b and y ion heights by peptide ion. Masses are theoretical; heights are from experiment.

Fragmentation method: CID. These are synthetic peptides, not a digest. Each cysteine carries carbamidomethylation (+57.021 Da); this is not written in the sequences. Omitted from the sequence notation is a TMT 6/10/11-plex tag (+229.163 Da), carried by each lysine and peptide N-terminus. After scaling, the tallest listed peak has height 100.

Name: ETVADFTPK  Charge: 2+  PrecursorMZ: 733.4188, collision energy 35
BEGIN PEAKS
  {1107.625, 19} y8
  {1090.562, 1} b8
  {1006.577, 11} y7
  {993.509, 47} b7
  {907.509, 31} y6
  {892.461, 20} b6
  {836.472, 19} y5
  {745.393, 100} b5
  {721.445, 77} y4
  {630.366, 19} b4
  {574.376, 12} y3
  {559.329, 25} b3
  {473.328, 92} y2
  {460.260, 17} b2
  {376.276, 12} y1
  {359.213, 18} b1
END PEAKS

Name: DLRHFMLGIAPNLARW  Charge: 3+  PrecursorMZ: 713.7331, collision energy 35
BEGIN PEAKS
  {1388.751, 2} y12
  {1383.777, 3} b10
  {1241.682, 5} y11
  {1110.642, 11} y10
  {997.558, 24} y9
  {940.536, 6} y8
  {898.510, 100} b5
  {890.000, 6} b14(2+)
  {854.482, 14} b13(2+)
  {841.459, 2} y14(2+)
  {827.452, 22} y7
  {797.940, 29} b12(2+)
  {763.408, 2} y13(2+)
  {756.415, 40} y6
  {751.441, 3} b4
  {740.918, 3} b11(2+)
  {694.879, 3} y12(2+)
  {692.392, 73} b10(2+)
  {659.362, 8} y5
  {656.873, 38} b9(2+)
  {621.345, 5} y11(2+)
  {614.382, 6} b3
  {600.331, 44} b8(2+)
  {571.821, 10} b7(2+)
  {545.319, 2} y4
  {515.279, 21} b6(2+)
  {449.758, 8} b5(2+)
  {432.235, 5} y3
  {378.711, 6} y6(2+)
  {376.224, 2} b4(2+)
  {361.198, 2} y2
  {345.197, 22} b1
  {307.695, 2} b3(2+)
  {273.163, 3} y4(2+)
END PEAKS

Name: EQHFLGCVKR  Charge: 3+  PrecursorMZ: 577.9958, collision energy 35
BEGIN PEAKS
  {1200.603, 2} b8
  {1108.650, 6} y7
  {961.581, 8} y6
  {941.504, 2} b6
  {884.483, 10} b5
  {848.497, 14} y5
  {791.476, 6} y4
  {779.434, 100} b9(2+)
  {771.399, 20} b4
  {687.387, 70} y9(2+)
  {631.445, 12} y3
  {624.330, 68} b3
  {623.358, 34} y8(2+)
  {600.805, 18} b8(2+)
  {554.829, 44} y7(2+)
  {551.271, 74} b7(2+)
  {532.377, 16} y2
  {487.271, 44} b2
  {481.294, 18} y6(2+)
  {471.256, 24} b6(2+)
  {442.745, 24} b5(2+)
  {424.752, 16} y5(2+)
  {396.242, 4} y4(2+)
  {386.203, 54} b4(2+)
  {359.213, 28} b1
  {316.226, 4} y3(2+)
  {312.669, 42} b3(2+)
  {175.119, 12} y1
END PEAKS

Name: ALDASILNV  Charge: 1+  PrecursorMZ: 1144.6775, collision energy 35
BEGIN PEAKS
  {1027.599, 100} b8
  {913.556, 84} b7
  {844.477, 1} y8
  {800.472, 65} b6
  {731.393, 3} y7
  {687.387, 41} b5
  {600.355, 15} b4
  {529.318, 40} b3
  {414.291, 3} b2
END PEAKS